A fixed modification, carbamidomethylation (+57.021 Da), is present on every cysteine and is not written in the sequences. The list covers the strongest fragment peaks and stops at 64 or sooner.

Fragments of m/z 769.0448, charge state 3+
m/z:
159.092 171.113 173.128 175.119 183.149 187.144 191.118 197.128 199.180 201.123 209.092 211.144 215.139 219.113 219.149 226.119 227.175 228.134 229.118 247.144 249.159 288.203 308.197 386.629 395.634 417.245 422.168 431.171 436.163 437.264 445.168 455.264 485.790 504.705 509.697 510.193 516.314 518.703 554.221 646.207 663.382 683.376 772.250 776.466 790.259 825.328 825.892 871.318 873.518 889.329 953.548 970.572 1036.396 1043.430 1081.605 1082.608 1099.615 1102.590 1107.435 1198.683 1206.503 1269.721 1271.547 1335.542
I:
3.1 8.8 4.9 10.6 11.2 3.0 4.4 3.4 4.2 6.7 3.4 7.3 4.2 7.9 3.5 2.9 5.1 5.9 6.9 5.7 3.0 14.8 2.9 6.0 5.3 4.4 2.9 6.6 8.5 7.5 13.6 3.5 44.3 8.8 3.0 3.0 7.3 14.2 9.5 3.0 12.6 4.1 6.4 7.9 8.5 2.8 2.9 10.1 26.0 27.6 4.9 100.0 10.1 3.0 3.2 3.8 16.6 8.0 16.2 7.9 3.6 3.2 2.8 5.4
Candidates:
* M(+15.99)CSHNGSVFAVEPPLFVELR, 99%
Mods: oxidation on M1
Formula: C102H157N27O30S2
Explained intensity: 88%
Backbone bonds with an ion: 14 of 19
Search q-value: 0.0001
From protein: Elongation factor P (efp, C7GF78)
Protein positions: 113-132
Observed mass: 2304.113 Da
Residues the ladder does not order: M1-N5, G6-S7
Identified fragments: 171.113 is internal AV, 175.119 is y(1), 183.149 is internal PL-CO, 191.118 is internal FA-CO, 201.123 is internal VE-CO, 211.144 is internal PL, 219.113 is internal FA, 219.149 is internal VF-CO, 229.118 is internal VE, 247.144 is internal VF, 288.203 is y(2), 308.197 is internal PPL, 386.629 is b(7)-H2O(2+), 395.634 is b(7)(2+), 417.245 is y(3), 436.163 is b(8)-H2O(2+), 437.264 is y(7)(2+), 445.168 is b(8)(2+), 455.264 is internal PPLF, 485.790 is y(8)(2+), 509.697 is b(9)-H2O(2+), 510.193 is b(9)-NH3(2+), 516.314 is y(4), 518.703 is b(9)(2+), 554.221 is b(10)(2+), 646.207 is b(5), 663.382 is y(5), 683.376 is internal PPLFVE, 772.250 is b(7)-H2O, 776.466 is y(6), 790.259 is b(7), 825.328 is b(8)-CH4SO, 871.318 is b(8)-H2O, 873.518 is y(7), 889.329 is b(8), 953.548 is y(8)-NH3, 970.572 is y(8), 1036.396 is b(9), 1043.430 is b(10)-CH4SO, 1081.605 is y(9)-H2O, 1082.608 is y(9)-H2O+i, 1099.615 is y(9), 1107.435 is b(10), 1198.683 is y(10), 1206.503 is b(11), 1269.721 is y(11), 1271.547 is b(12)-CH4SO, 1335.542 is b(12)

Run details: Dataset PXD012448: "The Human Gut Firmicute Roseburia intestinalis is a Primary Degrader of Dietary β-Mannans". The sample derives from Roseburia intestinalis L1-82. The study asks how the gut Firmicute Roseburia intestinalis degrades dietary β-mannans. Cultures grown on YCFA with glucose or acetylated galactoglucomannan (AcGGM) as sole carbon source were compared by label-free proteomics of gel-fractionated proteins. Experimental condition: strain: L1-82; genome: PRJNA30005; medium: YCFA with 0.5% glucose; time: mid-exponential phase. Digest: trypsin. Which instrument and fragmentation? Q Exactive and HCD.